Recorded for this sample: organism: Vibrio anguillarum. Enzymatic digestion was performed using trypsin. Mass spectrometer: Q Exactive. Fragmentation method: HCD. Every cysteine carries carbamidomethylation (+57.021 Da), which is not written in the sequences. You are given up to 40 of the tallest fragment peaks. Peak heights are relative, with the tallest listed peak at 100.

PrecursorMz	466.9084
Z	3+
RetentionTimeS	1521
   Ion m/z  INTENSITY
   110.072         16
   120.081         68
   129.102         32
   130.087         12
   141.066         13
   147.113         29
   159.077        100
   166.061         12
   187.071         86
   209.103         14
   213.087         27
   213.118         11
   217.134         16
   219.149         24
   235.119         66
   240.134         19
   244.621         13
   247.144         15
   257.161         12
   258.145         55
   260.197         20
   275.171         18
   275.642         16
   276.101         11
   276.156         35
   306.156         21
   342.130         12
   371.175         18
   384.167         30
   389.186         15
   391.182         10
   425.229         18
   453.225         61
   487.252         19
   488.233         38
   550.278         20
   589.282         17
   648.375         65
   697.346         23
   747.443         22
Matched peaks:
m/z 147.113: y_1 +K
m/z 276.156: y_2 +Q(deam)
m/z 391.182: y_3 +D
m/z 488.233: y_4 +P
m/z 244.621: y_4²⁺
m/z 589.282: y_5 +T
m/z 235.119: b_2 +PH
m/z 306.156: b_3 +A
m/z 453.225: b_4 +F
m/z 550.278: b_5 +P
m/z 275.642: b_5²⁺
m/z 697.346: b_6 +F
m/z 129.102: y_1-H2O
m/z 130.087: y_1-NH3
m/z 258.145: y_2-H2O
m/z 425.229: a_4
m/z 209.103: int. HA
m/z 213.087: int. PD
m/z 342.130: int. PDQ(deam)
m/z 110.072: Imm-H
m/z 120.081: Imm-F
Match: PHAFPFLTPDQ(deam)K 0.80